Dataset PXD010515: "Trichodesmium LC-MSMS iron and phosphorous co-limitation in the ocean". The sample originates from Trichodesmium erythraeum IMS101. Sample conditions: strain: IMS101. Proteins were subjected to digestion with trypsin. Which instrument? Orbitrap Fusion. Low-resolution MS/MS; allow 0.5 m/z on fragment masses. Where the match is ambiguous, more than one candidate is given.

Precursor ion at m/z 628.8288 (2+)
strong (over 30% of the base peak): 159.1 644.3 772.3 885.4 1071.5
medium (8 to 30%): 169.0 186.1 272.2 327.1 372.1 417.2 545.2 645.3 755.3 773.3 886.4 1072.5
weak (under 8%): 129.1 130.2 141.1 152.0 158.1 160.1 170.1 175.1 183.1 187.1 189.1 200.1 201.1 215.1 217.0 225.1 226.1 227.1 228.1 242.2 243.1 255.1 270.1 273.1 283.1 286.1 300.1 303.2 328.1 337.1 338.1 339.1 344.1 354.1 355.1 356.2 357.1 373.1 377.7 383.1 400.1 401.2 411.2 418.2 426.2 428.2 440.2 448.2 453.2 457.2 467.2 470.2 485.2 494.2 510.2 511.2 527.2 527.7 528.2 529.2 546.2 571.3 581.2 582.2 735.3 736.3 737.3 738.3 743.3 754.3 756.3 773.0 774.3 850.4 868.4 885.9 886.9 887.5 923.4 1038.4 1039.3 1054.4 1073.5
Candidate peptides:
* GQWIQVQNQR, 99%
Monoisotopic mass: 1255.6422 Da | Precursor error: +0.7 ppm | Matched intensity: 68% | Backbone bonds with an ion: 8 of 9 | Source protein: ornithine cyclodeaminase (Tery_4659, Q10VU6) | Residues: 394-403 | Organism: Trichodesmium erythraeum | Order not shown by the fragments: G1-Q2
Labelled peaks: 159.1: imm W | 169.0: b(2)-NH3 | 175.1: y(1) | 186.1: b(2) | 286.1: y(2)-NH3 | 303.2: y(2) | 344.1: a(3) | 354.1: b(3)-H2O | 355.1: b(3)-NH3 | 372.1: b(3) | 373.1: b(3) M+1 | 400.1: y(3)-NH3 | 401.2: y(3)-NH3 M+1 | 417.2: y(3) | 418.2: y(3) M+1 | 485.2: b(4) | 527.2: y(4)-H2O | 528.2: y(4)-NH3 | 529.2: y(4)-NH3 M+1 | 545.2: y(4) | 546.2: y(4) M+1 | 644.3: y(5) | 645.3: y(5) M+1 | 754.3: y(6)-H2O | 755.3: y(6)-NH3 | 756.3: y(6)-NH3 M+1 | 772.3: y(6) | 868.4: y(7)-NH3 | 885.4: y(7) | 1071.5: y(8) | 1072.5: y(8) M+1